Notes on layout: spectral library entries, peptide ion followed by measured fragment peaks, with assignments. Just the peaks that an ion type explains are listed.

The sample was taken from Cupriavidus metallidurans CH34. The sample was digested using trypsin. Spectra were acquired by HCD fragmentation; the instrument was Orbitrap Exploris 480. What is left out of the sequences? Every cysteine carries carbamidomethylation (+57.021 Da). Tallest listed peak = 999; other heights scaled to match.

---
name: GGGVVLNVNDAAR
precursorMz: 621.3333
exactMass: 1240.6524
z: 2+
productMz: [158.0918,172.0714,175.1191,243.1449,271.1403,317.1925,342.2147,370.2056,546.2614,645.3320,742.3403,759.3760,872.4556,971.5208]
intensity: [105,246,782,733,610,294,213,141,277,292,135,934,999,941]
ion: ["y1-NH3","b3","y1","a4","b4","y3","a5","b5","y5","y6","y7-NH3","y7","y8","y9"]
Confidence: 0.99

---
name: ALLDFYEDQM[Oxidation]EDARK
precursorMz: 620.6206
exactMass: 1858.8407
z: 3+
productMz: [157.1334,185.1287,374.2491,618.3159,650.7808,724.3090,781.8300,944.4470,1008.4539,1137.4924]
intensity: [999,411,240,88,155,120,103,118,197,132]
ion: ["a2","b2","y3","y5","y10++","y11++","y12++","y8-CH4SO","y8","y9"]
Confidence: 0.99

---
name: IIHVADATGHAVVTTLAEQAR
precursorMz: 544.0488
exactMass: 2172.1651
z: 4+
productMz: [158.0924,175.1189,199.1804,246.1550,357.1851,364.2342,374.2093,463.3086,503.2567,508.2710,574.2938,593.3210,642.8561,684.3740,687.3730,788.4351]
intensity: [97,380,240,115,105,365,433,96,537,241,999,406,132,152,194,104]
ion: ["y1-NH3","y1","a2","y2","y3-NH3","b3","y3","b4","y4","b10++","y5","b12++","b13++","b14-H2O++","y6","y7"]
Confidence: 0.99

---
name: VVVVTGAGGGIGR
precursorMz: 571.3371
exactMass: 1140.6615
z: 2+
productMz: [143.1183,158.0924,159.0767,171.1128,171.1490,173.1290,175.1187,183.1132,199.1439,201.1231,230.1156,282.1815,298.2120,300.1934,373.2023,379.2714,397.2827,459.2695,516.2899,587.3298,644.3463,745.3946,844.4625,943.5300]
intensity: [39,35,39,62,774,61,239,34,999,382,34,39,370,57,38,45,103,38,182,118,516,887,487,476]
ion: ["GI-CO internal","y1-NH3","TG internal","GI internal","a2","VT-CO internal","y1","VT-H2O internal","b2","VT internal","TGA internal","VVT-H2O internal","b3","VVT internal","y9++","b4-H2O","b4","y5","y6","y7","y8","y9","y10","y11"]
Confidence: 0.99